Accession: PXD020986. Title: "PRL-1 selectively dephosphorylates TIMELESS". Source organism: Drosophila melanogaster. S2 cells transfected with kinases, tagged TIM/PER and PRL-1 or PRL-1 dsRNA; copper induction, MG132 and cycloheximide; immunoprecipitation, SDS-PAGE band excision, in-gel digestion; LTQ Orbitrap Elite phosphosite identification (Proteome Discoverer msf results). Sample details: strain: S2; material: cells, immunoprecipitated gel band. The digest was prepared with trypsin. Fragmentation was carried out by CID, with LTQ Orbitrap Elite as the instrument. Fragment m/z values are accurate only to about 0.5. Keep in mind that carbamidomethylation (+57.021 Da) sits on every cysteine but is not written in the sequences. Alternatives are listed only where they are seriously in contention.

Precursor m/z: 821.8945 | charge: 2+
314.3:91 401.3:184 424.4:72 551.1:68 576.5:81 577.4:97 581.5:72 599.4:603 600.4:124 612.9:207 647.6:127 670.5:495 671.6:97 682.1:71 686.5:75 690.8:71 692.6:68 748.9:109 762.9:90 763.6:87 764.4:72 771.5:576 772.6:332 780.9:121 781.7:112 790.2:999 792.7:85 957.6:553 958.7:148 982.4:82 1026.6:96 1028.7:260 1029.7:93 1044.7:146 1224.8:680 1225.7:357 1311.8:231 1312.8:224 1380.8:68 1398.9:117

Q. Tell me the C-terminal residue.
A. Arginine, written R.

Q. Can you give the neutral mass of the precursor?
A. 1641.774 Da, from (m/z − 1.00728) × 2.

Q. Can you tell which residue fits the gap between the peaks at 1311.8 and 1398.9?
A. Gap: 87.1 | Match: serine (S) | Residue mass: 87.0

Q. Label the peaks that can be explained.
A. y5 = 599.4, y6 +A = 670.5, y7 +T = 771.5, y8 +W = 957.6, y9 +A = 1028.7, y11 +PV = 1224.8, y11++ = 612.9, y12 +S = 1311.8, y13 +S = 1398.9, b7 = 686.5, b10 +WTA = 1044.7, y5-H2O = 581.5, y12-H2O++ = 647.6, y13-H2O = 1380.8, b3-H2O = 314.3, b10-H2O = 1026.6, b4-H2O or y3 = 401.3, y5 M+1 = 600.4, y6 M+1 = 671.6, y7 M+1 = 772.6, y8 M+1 = 958.7, y9 M+1 = 1029.7, y11 M+1 = 1225.7, y12 M+1 = 1312.8

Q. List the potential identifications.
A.
- M[Oxidation]PSSPVAWTAPTPER | 99%